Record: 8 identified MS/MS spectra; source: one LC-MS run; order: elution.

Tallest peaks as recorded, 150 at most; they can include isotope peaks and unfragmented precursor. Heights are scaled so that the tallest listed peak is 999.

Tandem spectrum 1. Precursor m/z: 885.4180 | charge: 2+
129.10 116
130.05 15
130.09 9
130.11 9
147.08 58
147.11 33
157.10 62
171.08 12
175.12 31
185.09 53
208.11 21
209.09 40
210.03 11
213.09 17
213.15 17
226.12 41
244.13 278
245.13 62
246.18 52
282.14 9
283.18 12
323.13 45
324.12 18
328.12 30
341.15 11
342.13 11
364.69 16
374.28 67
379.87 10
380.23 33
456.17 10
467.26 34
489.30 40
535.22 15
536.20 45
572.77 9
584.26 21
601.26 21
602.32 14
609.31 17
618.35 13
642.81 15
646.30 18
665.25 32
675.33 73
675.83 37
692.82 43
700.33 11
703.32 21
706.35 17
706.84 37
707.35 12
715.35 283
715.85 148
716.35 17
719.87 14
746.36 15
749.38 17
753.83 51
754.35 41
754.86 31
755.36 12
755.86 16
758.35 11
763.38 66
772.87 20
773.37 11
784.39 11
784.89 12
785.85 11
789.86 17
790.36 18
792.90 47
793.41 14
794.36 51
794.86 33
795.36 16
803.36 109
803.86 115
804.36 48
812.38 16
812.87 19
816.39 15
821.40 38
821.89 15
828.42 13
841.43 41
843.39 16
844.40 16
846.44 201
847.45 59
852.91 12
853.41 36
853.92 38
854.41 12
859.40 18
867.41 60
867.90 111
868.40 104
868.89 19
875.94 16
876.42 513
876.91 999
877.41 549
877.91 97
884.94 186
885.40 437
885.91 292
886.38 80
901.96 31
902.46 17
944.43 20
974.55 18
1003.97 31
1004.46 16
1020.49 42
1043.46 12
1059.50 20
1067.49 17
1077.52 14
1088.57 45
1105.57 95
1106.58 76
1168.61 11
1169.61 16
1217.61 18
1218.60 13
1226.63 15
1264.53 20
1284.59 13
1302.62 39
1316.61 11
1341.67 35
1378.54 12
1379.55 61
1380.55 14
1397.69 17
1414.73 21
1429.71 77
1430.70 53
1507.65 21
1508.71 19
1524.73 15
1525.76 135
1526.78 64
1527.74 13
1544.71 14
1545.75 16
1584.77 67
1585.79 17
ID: QPDPDENKPMEDKVK
How sure: 99%
Mass error: -4.9 ppm
Protein match: Calpastatin (CAST, P20810)
Interpreted peaks: 147.11 (y1), 246.18 (y2), 374.28 (y3), 489.30 (y4), 618.35 (y5), 749.38 (y6), 846.44 (y7), 974.55 (y8), 1088.57 (y9), 1217.61 (y10), 609.31 (y10++), 1429.71 (y12), 715.35 (y12++), 1544.71 (y13), 772.87 (y13++), 821.40 (y14++), 226.12 (b2), 341.15 (b3), 812.38 (b14++), 129.10 (y1-H2O), 130.09 (y1-NH3), 828.42 (y7-H2O), 706.35 (y12-H2O++), 706.84 (y12-NH3++), 812.87 (y14-NH3++), 208.11 (b2-H2O), 209.09 (b2-NH3), 323.13 (b3-H2O), 324.12 (b3-NH3), 535.22 (b5-H2O), 536.20 (b5-NH3), 665.25 (b6-NH3), 1264.53 (b11-NH3), 1378.54 (b12-H2O), 1379.55 (b12-NH3), 1507.65 (b13-NH3), 753.83 (b13-H2O++), 803.36 (b14-H2O++), 876.42 (p-H2O++), 876.91 (p-NH3++), 185.09 (PD-CO internal), 213.09 (PD internal), 244.13 (DK internal), 328.12 (DPD internal), 342.13 (PDE internal), 456.17 (PDEN internal), 584.26 (PDENK internal), 601.26 (PMEDK internal), 700.33 (PMEDKV internal), 130.11 (y1-H2O M+1), 245.13 (DK internal M+1), 715.85 (y12++ M+1), 716.35 (y12++ M+2), 773.37 (y13++ M+1), 803.86 (b14-H2O++ M+1), 804.36 (b14-H2O++ M+2), 847.45 (y7 M+1), 877.41 (p-NH3++ M+1), 877.91 (p-NH3++ M+2), 1380.55 (b12-NH3 M+1)

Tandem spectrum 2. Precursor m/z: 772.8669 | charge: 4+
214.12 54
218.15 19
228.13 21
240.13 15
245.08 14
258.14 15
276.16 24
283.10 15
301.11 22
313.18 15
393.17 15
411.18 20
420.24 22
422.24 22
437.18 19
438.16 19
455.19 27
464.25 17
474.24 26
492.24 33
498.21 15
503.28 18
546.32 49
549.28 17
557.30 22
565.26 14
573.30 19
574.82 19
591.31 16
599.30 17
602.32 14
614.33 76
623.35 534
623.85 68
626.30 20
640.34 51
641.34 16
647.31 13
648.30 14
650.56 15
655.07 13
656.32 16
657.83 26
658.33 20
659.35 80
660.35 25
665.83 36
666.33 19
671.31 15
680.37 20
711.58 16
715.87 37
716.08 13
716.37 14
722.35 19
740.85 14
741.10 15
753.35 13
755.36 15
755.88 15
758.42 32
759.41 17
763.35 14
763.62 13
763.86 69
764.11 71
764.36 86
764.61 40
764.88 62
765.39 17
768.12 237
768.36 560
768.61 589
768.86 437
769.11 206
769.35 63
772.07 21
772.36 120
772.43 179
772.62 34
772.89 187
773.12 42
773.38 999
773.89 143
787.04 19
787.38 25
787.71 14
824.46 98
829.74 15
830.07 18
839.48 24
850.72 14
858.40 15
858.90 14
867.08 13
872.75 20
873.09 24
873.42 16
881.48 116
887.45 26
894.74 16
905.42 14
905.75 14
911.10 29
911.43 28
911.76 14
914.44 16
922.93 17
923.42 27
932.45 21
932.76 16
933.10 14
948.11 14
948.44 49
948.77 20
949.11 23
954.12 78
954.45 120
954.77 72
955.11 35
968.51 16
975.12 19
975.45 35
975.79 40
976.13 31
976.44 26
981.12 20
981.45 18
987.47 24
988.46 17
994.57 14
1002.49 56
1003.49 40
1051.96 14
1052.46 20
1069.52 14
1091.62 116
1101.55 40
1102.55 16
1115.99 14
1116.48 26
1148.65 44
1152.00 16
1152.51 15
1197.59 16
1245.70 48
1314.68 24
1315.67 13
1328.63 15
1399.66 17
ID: QVEDEKNSFREQLEEEEEAKHNLEK isolated at M+1
How sure: 85%
Other contenders: anything else, 15%
Protein match: Myosin-9 (MYH9, P35579)
Interpreted peaks: 276.16 (y2), 503.28 (y4), 640.34 (y5), 214.12 (y5+++), 839.48 (y7), 420.24 (y7++), 968.51 (y8), 549.28 (y9++), 787.04 (y19+++), 829.74 (y20+++), 872.75 (y21+++), 911.10 (y22+++), 954.12 (y23+++), 228.13 (b2), 981.12 (b24+++), 258.14 (y2-H2O), 858.40 (b14-NH3++), 922.93 (b15-NH3++), 1051.96 (b17-NH3++), 1115.99 (b18-H2O++), 1116.48 (b18-NH3++), 1152.00 (b19-NH3++), 768.12 (p-H2O++++), 768.36 (p-NH3++++), 772.62 (p++++), 641.34 (y5 M+1), 768.61 (p-NH3++++ M+1), 768.86 (p-NH3++++ M+2), 769.11 (p-NH3++++ M+3), 787.38 (y19+++ M+1), 787.71 (y19+++ M+2), 830.07 (y20+++ M+1), 858.90 (b14-NH3++ M+1), 873.09 (y21+++ M+1), 873.42 (y21+++ M+2), 911.43 (y22+++ M+1), 911.76 (y22+++ M+2), 923.42 (b15-NH3++ M+1), 954.45 (y23+++ M+1), 981.45 (b24+++ M+1), 1052.46 (b17-NH3++ M+1)

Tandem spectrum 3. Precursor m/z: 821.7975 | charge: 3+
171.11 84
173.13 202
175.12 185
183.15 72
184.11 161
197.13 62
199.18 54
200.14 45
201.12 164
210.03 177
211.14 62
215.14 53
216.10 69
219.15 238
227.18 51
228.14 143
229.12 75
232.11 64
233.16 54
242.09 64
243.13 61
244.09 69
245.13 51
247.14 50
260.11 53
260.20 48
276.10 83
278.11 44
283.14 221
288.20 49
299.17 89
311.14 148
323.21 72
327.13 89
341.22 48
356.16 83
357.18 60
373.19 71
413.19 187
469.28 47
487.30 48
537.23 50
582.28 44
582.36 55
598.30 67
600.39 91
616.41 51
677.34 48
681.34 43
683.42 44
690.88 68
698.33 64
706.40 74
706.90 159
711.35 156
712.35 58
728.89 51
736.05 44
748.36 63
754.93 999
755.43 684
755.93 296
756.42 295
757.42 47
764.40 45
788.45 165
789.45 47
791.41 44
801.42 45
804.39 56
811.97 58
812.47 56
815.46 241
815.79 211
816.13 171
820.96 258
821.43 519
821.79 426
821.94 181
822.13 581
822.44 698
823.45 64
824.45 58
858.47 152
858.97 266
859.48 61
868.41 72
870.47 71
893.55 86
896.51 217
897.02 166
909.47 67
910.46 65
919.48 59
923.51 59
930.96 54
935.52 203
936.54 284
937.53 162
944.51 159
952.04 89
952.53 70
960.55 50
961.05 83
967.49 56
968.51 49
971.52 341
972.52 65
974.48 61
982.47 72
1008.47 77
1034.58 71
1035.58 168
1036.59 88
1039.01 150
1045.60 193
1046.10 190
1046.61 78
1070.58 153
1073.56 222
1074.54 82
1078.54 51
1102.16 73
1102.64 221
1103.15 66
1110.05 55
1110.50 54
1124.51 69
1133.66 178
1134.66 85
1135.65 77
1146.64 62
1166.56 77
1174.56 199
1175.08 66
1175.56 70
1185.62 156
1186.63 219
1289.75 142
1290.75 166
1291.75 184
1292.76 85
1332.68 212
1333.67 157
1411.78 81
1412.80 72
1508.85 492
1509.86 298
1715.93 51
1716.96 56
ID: QMLGLQGLLPPKIETQDIQALR isolated at M+1
How sure: 90%
Protein match: NAD-dependent malic enzyme, mitochondrial (ME2, P23368)
Interpreted peaks: 175.12 (y1), 288.20 (y2), 487.30 (y4), 600.39 (y5), 944.51 (y8), 1073.56 (y9), 1186.63 (y10), 1411.78 (y12), 706.40 (y12++), 1508.85 (y13), 754.93 (y13++), 896.51 (y16++), 960.55 (y17++), 1045.60 (y19++), 1102.16 (y20++), 260.11 (b2), 373.19 (b3), 952.04 (y17-NH3++), 242.09 (b2-H2O), 356.16 (b3-NH3), 413.19 (b4-NH3), 711.35 (b7-NH3), 936.54 (b9-H2O), 937.53 (b9-NH3), 1034.58 (b10-NH3), 923.51 (b17-NH3++), 232.11 (a2), 815.46 (p-H2O+++), 299.17 (GLQ internal), 323.21 (PPK internal), 357.18 (QDI internal), 706.90 (y12++ M+1), 712.35 (b7-NH3 M+1), 755.43 (y13++ M+1), 755.93 (y13++ M+2), 756.42 (y13++ M+3), 815.79 (p-H2O+++ M+1), 816.13 (p-H2O+++ M+2), 897.02 (y16++ M+1), 952.53 (y17-NH3++ M+1), 961.05 (y17++ M+1), 1035.58 (b10-NH3 M+1), 1036.59 (b10-NH3 M+2), 1046.10 (y19++ M+1), 1046.61 (y19++ M+2), 1509.86 (y13 M+1)

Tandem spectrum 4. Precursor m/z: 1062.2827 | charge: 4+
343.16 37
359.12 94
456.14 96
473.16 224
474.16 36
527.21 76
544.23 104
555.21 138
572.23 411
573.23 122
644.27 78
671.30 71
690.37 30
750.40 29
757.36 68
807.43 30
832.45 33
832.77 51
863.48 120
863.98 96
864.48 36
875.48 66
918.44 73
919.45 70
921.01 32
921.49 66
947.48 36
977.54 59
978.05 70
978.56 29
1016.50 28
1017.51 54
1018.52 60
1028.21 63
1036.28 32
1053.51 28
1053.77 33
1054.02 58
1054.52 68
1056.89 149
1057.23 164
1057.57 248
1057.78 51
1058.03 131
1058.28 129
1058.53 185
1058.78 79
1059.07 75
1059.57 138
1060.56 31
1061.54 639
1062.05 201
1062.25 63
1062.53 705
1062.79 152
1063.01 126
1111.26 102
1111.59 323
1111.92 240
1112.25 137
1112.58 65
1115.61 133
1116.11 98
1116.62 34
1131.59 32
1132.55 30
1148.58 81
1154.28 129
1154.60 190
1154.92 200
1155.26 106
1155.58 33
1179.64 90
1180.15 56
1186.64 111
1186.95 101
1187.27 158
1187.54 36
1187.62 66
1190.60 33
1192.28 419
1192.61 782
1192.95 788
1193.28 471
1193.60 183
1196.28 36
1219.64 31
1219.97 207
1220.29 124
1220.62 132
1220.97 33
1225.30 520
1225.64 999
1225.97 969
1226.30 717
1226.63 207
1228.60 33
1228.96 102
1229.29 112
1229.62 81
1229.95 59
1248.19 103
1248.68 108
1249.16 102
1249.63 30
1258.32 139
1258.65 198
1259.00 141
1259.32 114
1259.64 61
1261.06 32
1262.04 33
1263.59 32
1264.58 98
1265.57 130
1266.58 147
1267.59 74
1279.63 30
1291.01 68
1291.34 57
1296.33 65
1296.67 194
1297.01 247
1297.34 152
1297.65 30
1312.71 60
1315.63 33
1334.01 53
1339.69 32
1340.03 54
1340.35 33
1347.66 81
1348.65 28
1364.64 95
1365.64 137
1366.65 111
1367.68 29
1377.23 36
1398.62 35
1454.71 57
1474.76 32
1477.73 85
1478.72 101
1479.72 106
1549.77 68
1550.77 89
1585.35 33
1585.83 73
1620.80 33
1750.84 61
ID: DNENVVNEYSSELEKHQLYIDETVNSNIPTNLRVLR isolated at M+1
How sure: 85%
Other contenders: anything else, 15%
Protein match: Fibrinogen beta chain (FGB, P02675)
Interpreted peaks: 863.48 (y15++), 921.01 (y16++), 977.54 (y17++), 1059.07 (y18++), 1115.61 (y19++), 1179.64 (y20++), 1248.19 (y21++), 832.45 (y21+++), 1056.89 (y27+++), 1111.26 (y28+++), 1154.28 (y29+++), 1192.28 (y30+++), 1225.30 (y31+++), 1258.32 (y32+++), 1296.33 (y33+++), 359.12 (b3), 473.16 (b4), 572.23 (b5), 671.30 (b6), 456.14 (b4-NH3), 555.21 (b5-NH3), 544.23 (a5), 1057.78 (p-NH3++++), 343.16 (ENV internal), 474.16 (b4 M+1), 573.23 (b5 M+1), 863.98 (y15++ M+1), 978.05 (y17++ M+1), 1057.23 (y27+++ M+1), 1057.57 (y27+++ M+2), 1058.03 (p-NH3++++ M+1), 1058.28 (p-NH3++++ M+2), 1058.53 (p-NH3++++ M+3), 1059.57 (y18++ M+1), 1111.59 (y28+++ M+1), 1111.92 (y28+++ M+2), 1112.25 (y28+++ M+3), 1116.11 (y19++ M+1), 1192.61 (y30+++ M+1), 1192.95 (y30+++ M+2), 1193.28 (y30+++ M+3), 1225.64 (y31+++ M+1), 1225.97 (y31+++ M+2), 1226.30 (y31+++ M+3), 1248.68 (y21++ M+1), 1258.65 (y32+++ M+1), 1296.67 (y33+++ M+1), 1297.01 (y33+++ M+2), 1297.34 (y33+++ M+3)

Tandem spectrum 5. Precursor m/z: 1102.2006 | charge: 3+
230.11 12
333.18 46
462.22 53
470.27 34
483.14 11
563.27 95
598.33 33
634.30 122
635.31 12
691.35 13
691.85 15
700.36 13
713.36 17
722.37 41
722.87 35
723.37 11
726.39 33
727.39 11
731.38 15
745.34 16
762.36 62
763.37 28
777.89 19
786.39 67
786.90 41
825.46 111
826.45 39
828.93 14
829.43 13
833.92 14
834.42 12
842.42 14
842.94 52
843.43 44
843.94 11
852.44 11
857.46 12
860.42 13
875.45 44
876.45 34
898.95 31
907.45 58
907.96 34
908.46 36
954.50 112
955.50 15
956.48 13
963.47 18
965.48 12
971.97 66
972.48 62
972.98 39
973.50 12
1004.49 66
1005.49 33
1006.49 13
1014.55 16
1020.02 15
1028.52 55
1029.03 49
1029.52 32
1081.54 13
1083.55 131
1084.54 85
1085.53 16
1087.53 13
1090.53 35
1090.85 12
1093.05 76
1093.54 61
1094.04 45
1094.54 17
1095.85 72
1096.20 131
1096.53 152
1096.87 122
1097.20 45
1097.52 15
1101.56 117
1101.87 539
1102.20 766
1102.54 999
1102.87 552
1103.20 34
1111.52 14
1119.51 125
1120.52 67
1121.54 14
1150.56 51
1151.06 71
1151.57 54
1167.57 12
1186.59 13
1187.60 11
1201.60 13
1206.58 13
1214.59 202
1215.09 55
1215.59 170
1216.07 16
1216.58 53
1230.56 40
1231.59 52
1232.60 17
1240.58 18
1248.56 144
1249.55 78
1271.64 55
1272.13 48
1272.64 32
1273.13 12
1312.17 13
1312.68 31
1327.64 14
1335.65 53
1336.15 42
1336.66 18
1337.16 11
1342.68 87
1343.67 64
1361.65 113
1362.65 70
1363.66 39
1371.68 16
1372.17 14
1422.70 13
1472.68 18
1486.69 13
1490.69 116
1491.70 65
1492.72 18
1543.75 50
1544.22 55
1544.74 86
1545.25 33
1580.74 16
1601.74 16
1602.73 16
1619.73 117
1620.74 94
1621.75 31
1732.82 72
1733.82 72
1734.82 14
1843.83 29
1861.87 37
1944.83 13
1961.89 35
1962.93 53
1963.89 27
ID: RALEQQVEEMKTQLEELEDELQATEDAK isolated at M+1
How sure: 90%
Protein match: Myosin-9 (MYH9, P35579)
Interpreted peaks: 333.18 (y3), 462.22 (y4), 563.27 (y5), 634.30 (y6), 762.36 (y7), 875.45 (y8), 1004.49 (y9), 1119.51 (y10), 1248.56 (y11), 1361.65 (y12), 1490.69 (y13), 1619.73 (y14), 1732.82 (y15), 1961.89 (y17), 470.27 (b4), 598.33 (b5), 726.39 (b6), 825.46 (b7), 954.50 (b8), 1083.55 (b9), 1214.59 (b10), 1342.68 (b11), 722.37 (b12++), 786.39 (b13++), 842.94 (b14++), 907.45 (b15++), 971.97 (b16++), 1028.52 (b17++), 1093.05 (b18++), 1150.56 (b19++), 1271.64 (b21++), 1335.65 (b22++), 1543.75 (b26++), 745.34 (y7-NH3), 1230.56 (y11-H2O), 1472.68 (y13-H2O), 1601.74 (y14-H2O), 1843.83 (y16-NH3), 713.36 (b12-H2O++), 777.89 (b13-NH3++), 833.92 (b14-H2O++), 898.95 (b15-NH3++), 963.47 (b16-NH3++), 1020.02 (b17-NH3++), 1206.58 (b20-NH3++), 1186.59 (a10), 1095.85 (p-H2O+++), 1101.87 (p+++), 230.11 (TQ internal), 635.31 (y6 M+1), 722.87 (b12++ M+1), 723.37 (b12++ M+2), 763.37 (y7 M+1), 786.90 (b13++ M+1), 834.42 (b14-H2O++ M+1), 876.45 (y8 M+1), 907.96 (b15++ M+1), 908.46 (b15++ M+2), 955.50 (b8 M+1), 972.48 (b16++ M+1), 972.98 (b16++ M+2), 1005.49 (y9 M+1), 1006.49 (y9 M+2), 1029.03 (b17++ M+1), 1029.52 (b17++ M+2), 1084.54 (b9 M+1), 1102.20 (p+++ M+1), 1102.54 (p+++ M+2), 1102.87 (p+++ M+3), 1120.52 (y10 M+1), 1151.06 (b19++ M+1), 1187.60 (a10 M+1), 1215.59 (b10 M+1), 1216.58 (b10 M+2), 1249.55 (y11 M+1), 1272.13 (b21++ M+1), 1272.64 (b21++ M+2), 1273.13 (b21++ M+3), 1336.15 (b22++ M+1), 1336.66 (b22++ M+2), 1337.16 (b22++ M+3), 1362.65 (y12 M+1), 1363.66 (y12 M+2), 1491.70 (y13 M+1), 1602.73 (y14-H2O M+1), 1620.74 (y14 M+1), 1621.75 (y14 M+2), 1733.82 (y15 M+1), 1734.82 (y15 M+2)

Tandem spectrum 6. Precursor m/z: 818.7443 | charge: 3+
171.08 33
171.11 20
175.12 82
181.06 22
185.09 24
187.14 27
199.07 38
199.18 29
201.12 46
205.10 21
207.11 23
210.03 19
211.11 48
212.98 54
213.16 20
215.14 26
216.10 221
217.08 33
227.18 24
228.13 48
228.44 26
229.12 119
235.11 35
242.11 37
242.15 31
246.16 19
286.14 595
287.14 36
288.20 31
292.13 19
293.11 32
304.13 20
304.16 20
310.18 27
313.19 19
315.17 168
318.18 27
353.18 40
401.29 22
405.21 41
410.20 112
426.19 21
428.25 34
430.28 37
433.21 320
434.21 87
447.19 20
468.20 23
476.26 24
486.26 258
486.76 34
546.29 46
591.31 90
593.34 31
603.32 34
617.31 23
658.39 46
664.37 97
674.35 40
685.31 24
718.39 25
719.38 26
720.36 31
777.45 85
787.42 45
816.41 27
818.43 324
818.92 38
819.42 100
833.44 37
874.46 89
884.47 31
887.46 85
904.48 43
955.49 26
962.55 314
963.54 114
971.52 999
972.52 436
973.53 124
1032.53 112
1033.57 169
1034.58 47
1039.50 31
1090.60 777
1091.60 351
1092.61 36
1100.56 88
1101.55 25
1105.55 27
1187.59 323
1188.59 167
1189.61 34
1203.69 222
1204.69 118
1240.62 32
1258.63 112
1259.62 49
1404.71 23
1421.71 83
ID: TNVLYELAQYASEPSEQELLR isolated at M+1
How sure: 90%
Protein match: NADPH--cytochrome P450 reductase (POR, P16435)
Interpreted peaks: 175.12 (y1), 288.20 (y2), 401.29 (y3), 658.39 (y5), 874.46 (y7), 971.52 (y8), 486.26 (y8++), 1100.56 (y9), 1187.59 (y10), 1258.63 (y11), 1421.71 (y12), 216.10 (b2), 315.17 (b3), 428.25 (b4), 591.31 (b5), 720.36 (b6), 833.44 (b7), 904.48 (b8), 1032.53 (b9), 1240.62 (y11-H2O), 199.07 (b2-NH3), 816.41 (b7-NH3), 887.46 (b8-NH3), 185.09 (PS internal), 199.18 (LL-CO internal), 207.11 (YA-CO internal), 213.16 (VL internal), 217.08 (SE internal), 227.18 (LL internal), 235.11 (YA internal), 293.11 (YE internal), 313.19 (LAQ internal), 486.76 (y8++ M+1), 972.52 (y8 M+1), 973.53 (y8 M+2), 1188.59 (y10 M+1)

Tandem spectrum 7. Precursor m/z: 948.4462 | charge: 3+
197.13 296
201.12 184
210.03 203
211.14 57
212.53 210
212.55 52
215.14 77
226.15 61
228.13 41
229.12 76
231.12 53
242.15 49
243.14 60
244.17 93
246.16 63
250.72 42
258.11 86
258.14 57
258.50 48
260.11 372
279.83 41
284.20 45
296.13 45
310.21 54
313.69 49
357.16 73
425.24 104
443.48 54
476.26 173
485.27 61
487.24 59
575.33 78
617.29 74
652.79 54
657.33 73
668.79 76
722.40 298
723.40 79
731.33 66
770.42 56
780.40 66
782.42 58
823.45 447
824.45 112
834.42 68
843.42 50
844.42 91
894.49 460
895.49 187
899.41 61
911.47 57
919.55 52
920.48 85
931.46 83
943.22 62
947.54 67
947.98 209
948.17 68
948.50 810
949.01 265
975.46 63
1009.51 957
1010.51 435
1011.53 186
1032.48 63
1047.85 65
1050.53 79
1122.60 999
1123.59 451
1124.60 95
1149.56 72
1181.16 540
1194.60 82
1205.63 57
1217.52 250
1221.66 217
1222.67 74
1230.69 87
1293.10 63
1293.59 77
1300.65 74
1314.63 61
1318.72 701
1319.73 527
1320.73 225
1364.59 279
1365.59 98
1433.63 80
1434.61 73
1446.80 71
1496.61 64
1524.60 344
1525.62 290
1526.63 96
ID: MQMFQLHGDEFC[Carbamidomethyl]PVLDATFVMVAR isolated at M+1
How sure: 90%
Protein match: Acyl-coenzyme A thioesterase 9, mitochondrial (ACOT9, Q9Y305)
Interpreted peaks: 246.16 (y2), 476.26 (y4), 575.33 (y5), 722.40 (y6), 823.45 (y7), 894.49 (y8), 1009.51 (y9), 1122.60 (y10), 1221.66 (y11), 1318.72 (y12), 1032.48 (y18++), 260.11 (b2), 1217.52 (b10), 1364.59 (b11), 1524.60 (b12), 899.41 (b7-NH3), 1496.61 (a12), 197.13 (PV internal), 201.12 (LD-CO internal), 229.12 (LD internal), 231.12 (VM internal), 242.15 (QL internal), 310.21 (PVL internal), 357.16 (C[Carbamidomethyl]PV internal), 425.24 (PVLD internal), 723.40 (y6 M+1), 824.45 (y7 M+1), 895.49 (y8 M+1), 1010.51 (y9 M+1), 1222.67 (y11 M+1), 1319.73 (y12 M+1), 1320.73 (y12 M+2), 1365.59 (b11 M+1)

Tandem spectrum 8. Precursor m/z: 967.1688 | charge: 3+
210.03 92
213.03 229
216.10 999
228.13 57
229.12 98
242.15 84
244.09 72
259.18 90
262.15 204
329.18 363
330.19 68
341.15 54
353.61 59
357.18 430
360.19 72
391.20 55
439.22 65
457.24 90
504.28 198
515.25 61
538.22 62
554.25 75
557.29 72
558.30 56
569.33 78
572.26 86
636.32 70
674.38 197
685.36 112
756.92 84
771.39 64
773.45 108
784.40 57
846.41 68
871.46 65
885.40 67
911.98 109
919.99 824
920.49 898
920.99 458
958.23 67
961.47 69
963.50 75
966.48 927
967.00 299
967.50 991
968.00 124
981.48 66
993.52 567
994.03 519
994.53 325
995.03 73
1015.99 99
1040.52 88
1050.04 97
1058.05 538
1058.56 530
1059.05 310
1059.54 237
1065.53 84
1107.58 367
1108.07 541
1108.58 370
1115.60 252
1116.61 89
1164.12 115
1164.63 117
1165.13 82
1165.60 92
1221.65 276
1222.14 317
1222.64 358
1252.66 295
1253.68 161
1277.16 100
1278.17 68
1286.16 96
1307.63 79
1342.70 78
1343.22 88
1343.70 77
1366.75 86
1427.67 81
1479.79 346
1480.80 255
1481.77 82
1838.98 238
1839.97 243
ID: SQLQDLVEFPYVNLHNEVVGIIESR isolated at M+1
How sure: 90%
Protein match: Nuclear pore complex protein Nup160 (NUP160, Q12769)
Interpreted peaks: 262.15 (y2), 391.20 (y3), 504.28 (y4), 674.38 (y6), 773.45 (y7), 1115.60 (y10), 558.30 (y10++), 1252.66 (y11), 1479.79 (y13), 871.46 (y15++), 1838.98 (y16), 919.99 (y16++), 993.52 (y17++), 1058.05 (y18++), 1107.58 (y19++), 1164.12 (y20++), 1221.65 (y21++), 216.10 (b2), 329.18 (b3), 457.24 (b4), 572.26 (b5), 685.36 (b6), 784.40 (b7), 1277.16 (y22-NH3++), 554.25 (b5-H2O), 228.13 (NL internal), 229.12 (DL internal), 242.15 (QL internal), 244.09 (QD internal), 357.18 (LQD internal), 360.19 (PYV internal), 330.19 (b3 M+1), 920.49 (y16++ M+1), 920.99 (y16++ M+2), 994.03 (y17++ M+1), 994.53 (y17++ M+2), 995.03 (y17++ M+3), 1058.56 (y18++ M+1), 1059.05 (y18++ M+2), 1059.54 (y18++ M+3), 1116.61 (y10 M+1), 1164.63 (y20++ M+1), 1165.13 (y20++ M+2), 1480.80 (y13 M+1)

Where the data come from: This sample is of Homo sapiens origin. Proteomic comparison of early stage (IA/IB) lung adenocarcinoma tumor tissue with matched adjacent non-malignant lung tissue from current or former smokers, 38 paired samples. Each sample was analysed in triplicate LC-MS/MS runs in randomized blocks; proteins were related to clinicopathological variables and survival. The protease here was trypsin. Fragmentation | HCD.